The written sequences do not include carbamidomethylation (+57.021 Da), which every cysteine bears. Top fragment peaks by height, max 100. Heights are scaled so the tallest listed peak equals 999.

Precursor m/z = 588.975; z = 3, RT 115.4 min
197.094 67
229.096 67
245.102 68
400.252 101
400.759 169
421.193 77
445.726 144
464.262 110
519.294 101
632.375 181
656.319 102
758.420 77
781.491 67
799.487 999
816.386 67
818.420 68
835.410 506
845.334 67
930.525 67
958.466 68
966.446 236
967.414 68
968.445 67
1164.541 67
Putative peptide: DVEHSPLGMPLEVLTK (prob. 0.60)
Measured neutral mass: 1763.903 Da
Peak annotations: 799.487 [y7] | 400.252 [y7(2+)] | 930.525 [y8] | 835.410 [b8] | 966.446 [b9] | 781.491 [y7-18] | 197.094 [b2-18]

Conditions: Taxon: Fasciola hepatica. Experimental condition: material: extracellular vesicles from excretory-secretory products; time: adult stage, 5 h culture; extract: gravity flow dialysis isolation. The proteins underwent trypsin digestion.